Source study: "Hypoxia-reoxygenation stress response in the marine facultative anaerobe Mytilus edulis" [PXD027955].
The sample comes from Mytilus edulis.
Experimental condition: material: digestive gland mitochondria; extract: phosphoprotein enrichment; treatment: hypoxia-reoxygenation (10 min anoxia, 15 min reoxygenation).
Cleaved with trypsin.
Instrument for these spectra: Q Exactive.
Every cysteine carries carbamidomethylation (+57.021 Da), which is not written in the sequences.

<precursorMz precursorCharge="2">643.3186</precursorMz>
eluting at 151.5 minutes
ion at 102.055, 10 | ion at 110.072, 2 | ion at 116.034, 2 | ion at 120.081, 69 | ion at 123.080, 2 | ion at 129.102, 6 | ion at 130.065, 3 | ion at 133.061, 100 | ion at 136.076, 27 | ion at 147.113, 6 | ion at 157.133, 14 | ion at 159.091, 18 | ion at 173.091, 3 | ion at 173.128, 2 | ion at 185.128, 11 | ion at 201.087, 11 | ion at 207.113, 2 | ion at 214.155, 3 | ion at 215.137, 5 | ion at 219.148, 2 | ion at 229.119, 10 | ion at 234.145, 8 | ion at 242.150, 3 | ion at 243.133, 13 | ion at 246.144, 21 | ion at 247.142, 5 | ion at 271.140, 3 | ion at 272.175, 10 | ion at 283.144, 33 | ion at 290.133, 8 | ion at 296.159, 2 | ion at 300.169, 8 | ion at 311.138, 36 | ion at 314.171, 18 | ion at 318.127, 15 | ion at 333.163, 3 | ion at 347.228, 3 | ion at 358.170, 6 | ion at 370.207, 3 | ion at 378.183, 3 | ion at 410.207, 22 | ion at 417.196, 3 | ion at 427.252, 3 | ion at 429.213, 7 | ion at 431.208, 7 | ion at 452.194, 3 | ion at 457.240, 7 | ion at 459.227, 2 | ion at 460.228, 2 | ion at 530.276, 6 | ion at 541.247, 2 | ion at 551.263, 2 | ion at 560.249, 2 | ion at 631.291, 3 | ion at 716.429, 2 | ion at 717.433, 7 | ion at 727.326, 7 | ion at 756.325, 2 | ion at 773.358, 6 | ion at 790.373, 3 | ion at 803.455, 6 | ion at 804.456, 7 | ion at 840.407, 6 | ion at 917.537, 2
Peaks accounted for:
133.061  y1
246.144  y2
311.138  b2
410.207  b3
541.247  b4
727.326  b5
840.407  b6
116.034  y1-NH3
229.119  y2-NH3
283.144  a2
157.133  internal AL-CO
173.091  internal EA-CO
185.128  internal AL
201.087  internal EA
215.137  internal LE-CO
219.148  internal FV-CO
243.133  internal LE
247.142  internal FV
272.175  internal WL-CO
290.133  internal MW-CO
296.159  internal LEA-H2O
300.169  internal WL
314.171  internal LEA
318.127  internal MW
378.183  internal FVM
417.196  internal VMW
427.252  internal LEAL
429.213  internal WLE
431.208  internal MWL
530.276  internal VMWL
560.249  internal MWLE
102.055  imm. E
120.081  imm. F
136.076  imm. Y
159.091  imm. W
Top hit: YFVMWLEALN (99%)
Explained intensity: 83%; Backbone bonds with an ion: 7 of 9; Observed mass: 1284.623 Da; Order not shown by the fragments: Y1-F2, E7-A8
Likely interfering peptide: QLSFAENFALSGAAAVISK/3 at m/z 642.01, with y1 147.113, y2 234.145, b2 242.150, y3 347.228, y8 716.429, b7 790.373, y9 803.455